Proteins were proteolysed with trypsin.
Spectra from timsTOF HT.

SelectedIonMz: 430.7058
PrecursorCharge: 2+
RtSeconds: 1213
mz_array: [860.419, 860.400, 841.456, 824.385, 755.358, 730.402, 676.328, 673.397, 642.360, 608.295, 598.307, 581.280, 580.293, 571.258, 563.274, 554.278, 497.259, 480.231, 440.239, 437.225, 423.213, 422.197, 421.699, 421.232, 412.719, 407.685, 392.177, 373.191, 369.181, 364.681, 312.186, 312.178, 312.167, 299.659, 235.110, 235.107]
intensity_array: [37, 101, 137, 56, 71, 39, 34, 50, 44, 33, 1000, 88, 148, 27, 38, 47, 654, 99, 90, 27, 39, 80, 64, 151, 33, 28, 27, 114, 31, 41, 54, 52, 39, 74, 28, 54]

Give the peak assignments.
a2: 235.11
y5(2+): 299.66
y2: 312.18
y6-NH3(2+): 364.68
y6(2+): 373.19
prec-H2O(2+): 421.70
y3-NH3: 423.21
y3: 440.24
y4-NH3: 480.23
y4: 497.26
y5-H2O: 580.29
y5-NH3: 581.28
y5: 598.31
prec: 860.40

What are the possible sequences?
{"DFTGQHR": "99%"}

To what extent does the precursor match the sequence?
The deviation from the calculated m/z of 430.7041 is +3.9 ppm.

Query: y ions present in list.
y2, y3, y4, y5 and y6.